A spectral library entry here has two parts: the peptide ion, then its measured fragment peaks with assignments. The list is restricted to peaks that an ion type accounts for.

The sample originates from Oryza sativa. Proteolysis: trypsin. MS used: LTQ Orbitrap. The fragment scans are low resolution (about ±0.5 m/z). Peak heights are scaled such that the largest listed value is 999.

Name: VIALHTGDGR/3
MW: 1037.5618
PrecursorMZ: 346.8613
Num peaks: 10
185.2 98 a2
213.0 109 b2
232.2 41 y2
321.7 30 y6 2+
378.4 29 y7 2+
413.7 999 y8 2+
433.0 23 b9 2+
461.5 21 y9-H2O 2+
470.3 94 y9 2+
505.3 16 y5
Probability: 0.99

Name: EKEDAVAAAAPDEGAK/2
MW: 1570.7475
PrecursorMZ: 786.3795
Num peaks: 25
404.1 78 y4
484.2 32 b4-H2O
555.2 45 b5-H2O
616.4 242 y6
654.2 127 b6-H2O
672.4 59 b6
687.3 345 y7
725.3 100 b7-H2O
743.3 92 b7
758.3 303 y8
777.5 999 parent-H2O 2+
814.4 60 b8
829.3 263 y9
867.3 160 b9-H2O
885.3 155 b9
900.4 416 y10
938.4 90 b10-H2O
956.3 106 b10
999.3 109 y11
1070.4 53 y12
1150.5 63 b12-H2O
1168.3 82 b12
1185.4 46 y13
1314.5 54 y14
1336.5 235 b14-H2O
Probability: 0.99

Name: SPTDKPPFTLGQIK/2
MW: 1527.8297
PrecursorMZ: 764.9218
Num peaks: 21
383.3 40 b4-H2O
401.2 147 b4
445.4 24 y4
501.0 72 y9 2+
511.3 30 b5-H2O
529.3 151 b5
565.1 88 y10 2+
622.5 56 y11 2+
659.3 26 y6
664.2 104 y12-H2O 2+
756.1 38 parent-H2O 2+
903.6 53 y8
904.5 23 y8 isotope
1000.6 999 y9
1001.6 346 y9 isotope
1084.5 33 b10
1128.6 73 y10
1129.7 40 y10 isotope
1243.7 45 y11
1244.7 22 y11 isotope
1382.6 28 b13
Probability: 0.99

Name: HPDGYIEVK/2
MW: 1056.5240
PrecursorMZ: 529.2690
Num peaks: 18
235.2 148 b2
246.3 136 y2
461.0 216 y8 2+
520.3 999 parent-H2O 2+
708.4 88 y6
709.5 30 y6 isotope
794.3 161 b7-H2O
795.4 64 b7-H2O isotope
806.4 38 y7-NH3
807.5 17 y7-NH3 isotope
812.4 198 b7
813.4 64 b7 isotope
823.4 158 y7
824.5 50 y7 isotope
911.4 52 b8
912.5 18 b8 isotope
920.4 209 y8
921.6 66 y8 isotope
Probability: 0.99

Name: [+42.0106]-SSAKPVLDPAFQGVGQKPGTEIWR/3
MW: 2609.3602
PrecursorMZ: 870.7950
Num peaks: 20
474.3 24 y3
671.2 50 b13 2+
840.4 137 b8
858.5 346 y7
859.5 180 y7 isotope
885.9 205 y16 2+
943.4 31 y17 2+
986.5 47 y8
987.6 24 y8 isotope
1000.0 44 y18 2+
1008.3 37 b10
1049.8 31 y19 2+
1089.3 91 y20-H2O 2+
1098.0 999 y20 2+
1155.5 22 b11
1171.5 95 y10
1172.5 51 y10 isotope
1327.6 29 y12
1328.7 24 y12 isotope
1770.9 29 y16
Probability: 0.99